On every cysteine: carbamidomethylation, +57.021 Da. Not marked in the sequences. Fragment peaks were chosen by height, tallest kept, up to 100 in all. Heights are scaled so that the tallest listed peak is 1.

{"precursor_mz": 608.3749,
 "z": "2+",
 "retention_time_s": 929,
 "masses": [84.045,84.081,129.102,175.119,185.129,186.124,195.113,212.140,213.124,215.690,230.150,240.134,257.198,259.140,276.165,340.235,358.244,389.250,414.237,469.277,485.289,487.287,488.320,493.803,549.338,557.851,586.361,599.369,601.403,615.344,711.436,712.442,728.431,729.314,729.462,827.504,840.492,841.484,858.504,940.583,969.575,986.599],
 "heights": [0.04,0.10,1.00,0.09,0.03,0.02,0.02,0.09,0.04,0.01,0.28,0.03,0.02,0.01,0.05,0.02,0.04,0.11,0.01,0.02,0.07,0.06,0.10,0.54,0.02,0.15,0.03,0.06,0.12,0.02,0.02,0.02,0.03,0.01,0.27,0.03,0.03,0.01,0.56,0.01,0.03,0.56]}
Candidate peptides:
* TKKEQLVLTR (0.99)
Modified residues: none
Elemental formula: C53H98N16O16
Theoretical neutral mass: 1214.7347 Da
Precursor mass error: +0.5 ppm
Intensity explained: 75%
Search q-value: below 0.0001
Neutral mass: 1214.735 Da
Ion assignments:
mz,ion
175.119,y1 +R
276.165,y2 +T
389.250,y3 +L
488.320,y4 +V
601.403,y5 +L
729.462,y6 +Q
858.504,y7 +E
986.599,y8 +K
493.803,y8²⁺
557.851,y9²⁺ +K
230.150,b2 +TK
358.244,b3 +K
487.287,b4 +E
615.344,b5 +Q
728.431,b6 +L
827.504,b7 +V
940.583,b8 +L
259.140,y2-NH3
712.442,y6-NH3
840.492,y7-H2O
841.484,y7-NH3
969.575,y8-NH3
485.289,y8-NH3²⁺
549.338,y9-NH3²⁺
212.140,b2-H2O
213.124,b2-NH3
340.235,b3-H2O
469.277,b4-H2O
599.369,p-H2O²⁺
257.198,internal KK
84.045,E-H2O immonium
84.081,K-NH3 immonium

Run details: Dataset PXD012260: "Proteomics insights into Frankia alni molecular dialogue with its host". Organism: Frankia alni ACN14a. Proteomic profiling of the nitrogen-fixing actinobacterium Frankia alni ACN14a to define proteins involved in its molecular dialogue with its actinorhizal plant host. Recorded for this sample: strain: ACN14a. The proteins had been digested by trypsin. Recorded on Q Exactive.